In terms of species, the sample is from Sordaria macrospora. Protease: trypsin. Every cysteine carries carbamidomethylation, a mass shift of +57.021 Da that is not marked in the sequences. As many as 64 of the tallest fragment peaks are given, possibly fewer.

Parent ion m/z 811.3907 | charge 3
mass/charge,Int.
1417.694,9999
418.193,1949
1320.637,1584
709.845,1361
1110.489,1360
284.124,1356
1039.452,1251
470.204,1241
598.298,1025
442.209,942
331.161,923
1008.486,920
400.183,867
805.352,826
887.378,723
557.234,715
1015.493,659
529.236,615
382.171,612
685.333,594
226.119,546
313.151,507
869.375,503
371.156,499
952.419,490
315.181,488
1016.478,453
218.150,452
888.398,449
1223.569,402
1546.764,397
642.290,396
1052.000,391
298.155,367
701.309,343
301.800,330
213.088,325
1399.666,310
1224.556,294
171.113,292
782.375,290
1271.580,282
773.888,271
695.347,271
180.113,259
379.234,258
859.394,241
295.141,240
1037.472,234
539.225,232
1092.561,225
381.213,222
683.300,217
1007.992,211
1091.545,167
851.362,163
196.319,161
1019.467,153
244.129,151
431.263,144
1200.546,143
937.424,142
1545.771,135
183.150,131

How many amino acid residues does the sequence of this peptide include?
It contains 21 residues.

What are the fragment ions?
1417.694 is y12; 418.193 is b4; 1320.637 is y11; 1110.489 is y9; 284.124 is internal PDA; 1039.452 is y8; 470.204 is internal PDAW; 598.298 is internal PDAWK; 331.161 is b3; 400.183 is b4-H2O; 805.352 is y6; 887.378 is b8; 1015.493 is b9; 313.151 is b3-H2O; 869.375 is b8-H2O; 371.156 is internal SPDA; 952.419 is y7; 315.181 is internal WK; 218.150 is y2; 1223.569 is y10; 642.290 is y5; 701.309 is b7; 213.088 is internal PD; 1399.666 is y12-H2O; 782.375 is y20+++; 695.347 is internal PDAWKP; 379.234 is internal PPLA; 859.394 is a8; 381.213 is y3; 683.300 is b7-H2O; 1007.992 is y17++; 244.129 is internal DK; 1545.771 is y13

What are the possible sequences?
SDKSPDAWKPPLASFYCTYAK (very strong, 99%)